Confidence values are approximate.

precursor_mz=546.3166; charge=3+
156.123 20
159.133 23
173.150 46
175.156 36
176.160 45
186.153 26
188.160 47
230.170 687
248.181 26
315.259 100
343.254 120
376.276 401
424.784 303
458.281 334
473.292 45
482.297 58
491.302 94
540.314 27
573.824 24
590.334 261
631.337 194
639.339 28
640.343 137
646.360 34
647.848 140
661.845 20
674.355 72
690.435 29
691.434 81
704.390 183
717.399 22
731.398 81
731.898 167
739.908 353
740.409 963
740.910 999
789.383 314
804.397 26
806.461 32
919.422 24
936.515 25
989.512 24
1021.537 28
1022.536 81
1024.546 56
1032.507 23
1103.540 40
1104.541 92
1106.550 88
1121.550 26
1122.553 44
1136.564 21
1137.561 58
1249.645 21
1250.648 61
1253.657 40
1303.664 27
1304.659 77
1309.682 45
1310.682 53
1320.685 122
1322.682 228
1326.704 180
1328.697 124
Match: [+229.1629]-LDSEDK[+229.1629]DK[+229.1629] 0.99
Mods: a TMT 6/10/11-plex tag on the N-terminus, a TMT 6/10/11-plex tag on K6 and a TMT 6/10/11-plex tag on K8 | Molecular formula: C62[13C]12H124N13[15N]3O24 | Theoretical neutral mass: 1635.9288 Da | Precursor mass error: -0.5 ppm | Taxon: Mus musculus
Peak identities:
- whole tag, 230.170
- a(1), 315.259
- b(1), 343.254
- y(1), 376.276
- y(3)++, 424.784
- b(2), 458.281
- y(2)-H2O, 473.292
- y(4)++, 482.297
- y(2), 491.302
- parent-H2O+++, 540.314
- b(6)++, 573.824
- y(6)++, 590.334
- b(7)++, 631.337
- y(7)-NH3++, 639.339
- a(4), 646.360
- y(7)++, 647.848
- b(4), 674.355
- b(5), 789.383

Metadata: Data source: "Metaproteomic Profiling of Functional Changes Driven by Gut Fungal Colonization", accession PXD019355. The sample was taken from Mus musculus. Sample conditions: material: jejunal tissue. The peptides result from digestion with trypsin. Run on Orbitrap Fusion Lumos, fragmented with HCD.